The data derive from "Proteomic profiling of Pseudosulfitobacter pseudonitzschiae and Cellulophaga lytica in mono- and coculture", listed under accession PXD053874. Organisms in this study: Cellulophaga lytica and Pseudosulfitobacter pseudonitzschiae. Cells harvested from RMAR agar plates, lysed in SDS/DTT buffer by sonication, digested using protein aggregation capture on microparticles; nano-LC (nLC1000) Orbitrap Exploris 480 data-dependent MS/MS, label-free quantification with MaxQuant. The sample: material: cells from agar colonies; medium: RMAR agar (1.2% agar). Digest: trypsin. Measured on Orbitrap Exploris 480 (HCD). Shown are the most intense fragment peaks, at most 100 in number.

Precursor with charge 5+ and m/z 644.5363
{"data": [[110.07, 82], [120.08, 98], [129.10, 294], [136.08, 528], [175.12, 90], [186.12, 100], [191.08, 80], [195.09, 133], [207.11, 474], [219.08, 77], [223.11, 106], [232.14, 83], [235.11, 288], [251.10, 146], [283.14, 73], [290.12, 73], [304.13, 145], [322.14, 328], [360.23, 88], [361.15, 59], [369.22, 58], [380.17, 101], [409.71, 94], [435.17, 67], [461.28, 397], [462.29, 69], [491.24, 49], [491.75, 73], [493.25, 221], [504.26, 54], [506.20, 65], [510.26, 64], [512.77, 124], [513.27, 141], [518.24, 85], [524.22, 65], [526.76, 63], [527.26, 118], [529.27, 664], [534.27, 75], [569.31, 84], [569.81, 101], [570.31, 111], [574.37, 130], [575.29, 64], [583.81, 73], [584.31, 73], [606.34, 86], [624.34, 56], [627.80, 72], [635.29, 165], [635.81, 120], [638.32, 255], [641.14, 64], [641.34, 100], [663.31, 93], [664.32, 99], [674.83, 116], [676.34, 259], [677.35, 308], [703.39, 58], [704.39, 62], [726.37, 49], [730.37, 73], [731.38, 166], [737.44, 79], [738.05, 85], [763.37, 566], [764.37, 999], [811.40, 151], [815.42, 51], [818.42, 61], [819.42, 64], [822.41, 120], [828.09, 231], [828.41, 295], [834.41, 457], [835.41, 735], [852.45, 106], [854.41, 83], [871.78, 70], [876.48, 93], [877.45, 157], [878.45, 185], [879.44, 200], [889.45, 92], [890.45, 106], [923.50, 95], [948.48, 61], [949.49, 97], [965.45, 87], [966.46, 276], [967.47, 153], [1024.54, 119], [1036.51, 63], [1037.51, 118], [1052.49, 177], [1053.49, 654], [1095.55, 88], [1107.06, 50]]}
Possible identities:
  HGGQIISEGKPEDLKNYNTLTADYITGKR (99%)
Modified residues: none | Elemental formula: C140H224N40O47 | Monoisotopic mass: 3217.6368 Da | Explained intensity: 28% | Cleavages seen: 19 of 28 | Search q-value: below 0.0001 | Measured neutral mass: 3217.645 Da
Assignments: {"175.12": "y1", "360.23": "y3", "461.28": "y4", "574.37": "y5", "737.44": "y6", "369.22": "y6++", "852.45": "y7", "923.50": "y8", "1024.54": "y9", "512.77": "y9++", "569.31": "y10++", "815.42": "y14++", "624.34": "y16+++", "738.05": "y19+++", "871.78": "y23+++", "195.09": "b2", "380.17": "b4", "493.25": "b5", "606.34": "b6", "822.41": "b8", "879.44": "b9", "504.26": "b10++", "674.83": "b13++", "731.38": "b14++", "828.09": "b23+++", "676.34": "b7-NH3", "641.14": "precursor-NH3^5", "110.07": "H immonium", "136.08": "Y immonium", "513.27": "y9++ isotope", "569.81": "y10++ isotope", "570.31": "y10++ 2nd isotope", "641.34": "precursor-NH3^5 isotope"}
Likely co-fragmented peptide: AYSMASFPAEGR (2+, m/z 643.80): y2 232.14, b2 235.11, b3 322.14, b5 524.22, y5 529.27, y7 763.37, y8 834.41, y9 965.45, y10 1052.49